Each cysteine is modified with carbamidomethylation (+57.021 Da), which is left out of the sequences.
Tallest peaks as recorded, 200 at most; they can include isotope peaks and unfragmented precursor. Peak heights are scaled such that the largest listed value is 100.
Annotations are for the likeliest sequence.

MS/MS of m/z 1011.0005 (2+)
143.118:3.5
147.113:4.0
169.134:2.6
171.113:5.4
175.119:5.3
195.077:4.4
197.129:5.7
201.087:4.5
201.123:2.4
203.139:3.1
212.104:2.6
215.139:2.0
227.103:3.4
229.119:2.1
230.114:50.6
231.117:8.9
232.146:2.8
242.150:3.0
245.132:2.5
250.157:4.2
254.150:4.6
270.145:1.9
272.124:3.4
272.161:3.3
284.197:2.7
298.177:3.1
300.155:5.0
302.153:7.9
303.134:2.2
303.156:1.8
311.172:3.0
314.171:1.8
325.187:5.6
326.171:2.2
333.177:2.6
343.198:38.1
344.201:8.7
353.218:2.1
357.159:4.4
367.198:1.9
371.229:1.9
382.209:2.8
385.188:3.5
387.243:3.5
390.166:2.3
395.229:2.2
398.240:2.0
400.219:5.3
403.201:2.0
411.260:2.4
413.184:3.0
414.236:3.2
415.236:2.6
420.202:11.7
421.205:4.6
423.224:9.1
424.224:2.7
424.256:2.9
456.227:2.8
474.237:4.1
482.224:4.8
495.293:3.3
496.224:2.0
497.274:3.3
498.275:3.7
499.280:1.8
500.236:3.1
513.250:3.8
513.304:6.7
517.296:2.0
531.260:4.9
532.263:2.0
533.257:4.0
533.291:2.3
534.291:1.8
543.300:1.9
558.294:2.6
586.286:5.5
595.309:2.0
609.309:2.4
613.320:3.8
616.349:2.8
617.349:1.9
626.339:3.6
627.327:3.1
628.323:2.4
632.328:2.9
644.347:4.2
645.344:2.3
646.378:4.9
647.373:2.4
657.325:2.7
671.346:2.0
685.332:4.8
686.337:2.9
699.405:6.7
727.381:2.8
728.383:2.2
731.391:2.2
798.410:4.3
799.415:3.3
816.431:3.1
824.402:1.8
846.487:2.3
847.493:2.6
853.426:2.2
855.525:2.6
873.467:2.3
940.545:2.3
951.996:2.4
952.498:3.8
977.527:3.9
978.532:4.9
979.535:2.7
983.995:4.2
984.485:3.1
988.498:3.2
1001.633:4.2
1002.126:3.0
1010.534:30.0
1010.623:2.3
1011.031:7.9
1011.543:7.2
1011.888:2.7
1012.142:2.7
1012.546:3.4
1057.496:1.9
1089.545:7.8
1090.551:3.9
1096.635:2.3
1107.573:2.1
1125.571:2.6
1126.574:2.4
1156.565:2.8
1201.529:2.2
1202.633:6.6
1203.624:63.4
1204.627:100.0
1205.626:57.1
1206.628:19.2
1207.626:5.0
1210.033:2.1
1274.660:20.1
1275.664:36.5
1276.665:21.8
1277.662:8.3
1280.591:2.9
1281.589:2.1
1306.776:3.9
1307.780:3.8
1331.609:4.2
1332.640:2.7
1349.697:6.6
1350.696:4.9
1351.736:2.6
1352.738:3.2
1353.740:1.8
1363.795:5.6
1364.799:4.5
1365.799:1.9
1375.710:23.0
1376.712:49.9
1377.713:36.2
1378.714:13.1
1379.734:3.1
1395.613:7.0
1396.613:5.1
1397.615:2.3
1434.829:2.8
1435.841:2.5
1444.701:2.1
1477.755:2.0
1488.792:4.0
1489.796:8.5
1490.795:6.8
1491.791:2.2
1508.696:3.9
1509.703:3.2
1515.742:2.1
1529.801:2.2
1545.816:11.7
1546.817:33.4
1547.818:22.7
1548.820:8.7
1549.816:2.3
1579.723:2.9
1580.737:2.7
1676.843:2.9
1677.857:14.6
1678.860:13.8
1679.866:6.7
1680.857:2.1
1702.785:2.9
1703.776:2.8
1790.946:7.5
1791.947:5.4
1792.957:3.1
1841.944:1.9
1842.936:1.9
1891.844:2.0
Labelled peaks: 143.118 is a2, 147.113 is y1, 171.113 is b2, 284.197 is b3, 333.177 is y3, 353.218 is b4-H2O, 371.229 is b4, 424.256 is b5-H2O, 495.293 is b6-H2O, 513.304 is b6, 533.257 is y5, 632.328 is y6, 731.391 is y7, 1280.591 is y11, 1281.589 is y11 M+1, 1331.609 is y12-CH4SO, 1395.613 is y12, 1396.613 is y12 M+1, 1397.615 is y12 M+2, 1444.701 is y13-CH4SO, 1508.696 is y13, 1509.703 is y13 M+1, 1515.742 is y14-CH4SO, 1579.723 is y14, 1580.737 is y14 M+1
Matches:
1) AVISAAIDCIM[Oxidation]EVVAEGEK [0.65]

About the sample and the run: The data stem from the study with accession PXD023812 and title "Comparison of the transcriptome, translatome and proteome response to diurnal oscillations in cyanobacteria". Sample: Synechocystis sp. PCC 6803 substr. GT-I. Sample conditions: strain: PCC 6803 substrain GT-I; material: cells; medium: BG-11; setting: turbidostat photobioreactor, artificial day-night light regime, 7% CO2. The protease here was trypsin. Instrument: Q Exactive HF (fragmentation by HCD).